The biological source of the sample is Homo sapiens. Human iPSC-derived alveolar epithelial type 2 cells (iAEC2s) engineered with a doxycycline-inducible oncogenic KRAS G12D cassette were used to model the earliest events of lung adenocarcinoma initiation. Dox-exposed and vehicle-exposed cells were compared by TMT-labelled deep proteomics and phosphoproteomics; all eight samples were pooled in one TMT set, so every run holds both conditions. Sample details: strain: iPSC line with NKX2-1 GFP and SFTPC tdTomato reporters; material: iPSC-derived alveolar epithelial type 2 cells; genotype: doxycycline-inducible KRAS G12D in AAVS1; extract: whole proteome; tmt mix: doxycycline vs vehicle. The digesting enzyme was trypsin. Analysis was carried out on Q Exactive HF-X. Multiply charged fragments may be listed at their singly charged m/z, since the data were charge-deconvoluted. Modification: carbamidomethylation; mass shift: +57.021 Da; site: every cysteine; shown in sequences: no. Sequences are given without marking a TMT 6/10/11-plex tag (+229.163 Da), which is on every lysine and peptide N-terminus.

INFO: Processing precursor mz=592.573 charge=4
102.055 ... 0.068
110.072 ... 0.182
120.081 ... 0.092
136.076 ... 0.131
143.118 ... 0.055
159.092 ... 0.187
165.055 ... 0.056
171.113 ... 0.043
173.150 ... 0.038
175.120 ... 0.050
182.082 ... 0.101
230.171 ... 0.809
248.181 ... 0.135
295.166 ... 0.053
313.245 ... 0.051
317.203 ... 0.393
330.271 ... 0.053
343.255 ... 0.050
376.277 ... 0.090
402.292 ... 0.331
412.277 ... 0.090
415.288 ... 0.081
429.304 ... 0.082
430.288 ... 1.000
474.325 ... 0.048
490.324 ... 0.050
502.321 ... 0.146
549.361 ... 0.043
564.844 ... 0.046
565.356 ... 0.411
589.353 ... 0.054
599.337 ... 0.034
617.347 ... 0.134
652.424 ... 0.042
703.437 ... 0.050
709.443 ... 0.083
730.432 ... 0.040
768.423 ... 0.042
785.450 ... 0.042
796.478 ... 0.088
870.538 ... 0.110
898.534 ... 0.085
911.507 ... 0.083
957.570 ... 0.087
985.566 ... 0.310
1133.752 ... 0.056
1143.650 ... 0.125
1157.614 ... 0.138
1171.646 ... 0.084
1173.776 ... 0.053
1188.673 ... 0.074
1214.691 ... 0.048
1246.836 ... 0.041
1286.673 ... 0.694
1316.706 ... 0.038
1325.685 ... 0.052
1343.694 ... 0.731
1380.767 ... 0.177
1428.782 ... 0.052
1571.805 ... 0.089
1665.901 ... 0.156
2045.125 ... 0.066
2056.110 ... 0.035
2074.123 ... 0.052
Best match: NRPTSISWDGLDSGKLY
Confidence in the match: high
Alternatives: none found
Elemental formula: C100[13C]8H169N25[15N]2O32
Monoisotopic mass: 2366.2636 Da
Share of listed intensity explained: 48%
Backbone bonds with an ion: 12 of 16
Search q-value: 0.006
Protein's organism: Homo sapiens
Order not shown by the fragments: N1-S5
Explained peaks: y1 182.08; y2 295.17; y3 652.42; y4 709.44; y5 796.48; y6 911.51; b5 785.45; b6 898.53; b7 985.57; b8 1171.65; b9 1286.67; b10 1343.69; b12 1571.81; b5-NH3 768.42; b10-H2O 1325.69; b15-NH3 2056.11; a6 870.54; a7 957.57; a8 1143.65; internal SGK 502.32; internal DSGK 617.35; imm Y 136.08; imm W 159.09; whole tag 230.17